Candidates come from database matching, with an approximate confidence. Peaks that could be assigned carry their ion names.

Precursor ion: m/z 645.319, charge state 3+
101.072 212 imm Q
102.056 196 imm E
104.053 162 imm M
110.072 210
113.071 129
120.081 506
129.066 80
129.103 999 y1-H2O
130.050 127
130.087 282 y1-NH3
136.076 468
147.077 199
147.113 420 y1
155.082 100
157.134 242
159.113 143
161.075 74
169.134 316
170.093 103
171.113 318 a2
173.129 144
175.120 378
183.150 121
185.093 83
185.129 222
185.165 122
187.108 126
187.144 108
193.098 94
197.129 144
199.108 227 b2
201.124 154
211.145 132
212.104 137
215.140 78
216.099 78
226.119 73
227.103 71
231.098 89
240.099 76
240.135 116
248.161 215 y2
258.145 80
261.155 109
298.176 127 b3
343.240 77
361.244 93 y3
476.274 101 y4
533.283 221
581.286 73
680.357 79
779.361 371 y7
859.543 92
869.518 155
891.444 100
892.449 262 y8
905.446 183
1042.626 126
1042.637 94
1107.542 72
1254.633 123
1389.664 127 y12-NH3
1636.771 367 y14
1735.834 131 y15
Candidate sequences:
1) TPVTEQEEKLGMDDLTK (prob. 99%)
Modified residues: none; Molecular formula: C81H136N20O32S; Matched intensity: 40%; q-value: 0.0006; Organism: Homo sapiens; Precursor neutral mass: 1932.935 Da

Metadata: Taxon: Homo sapiens. Sample conditions: strain: HCT116 RAD21-mAID-mClover OsTIR1; material: chromatin-bound protein immunoprecipitate. Protease used: trypsin. Source instrument: Q Exactive. Note that fragments of known charge are reported as if singly charged.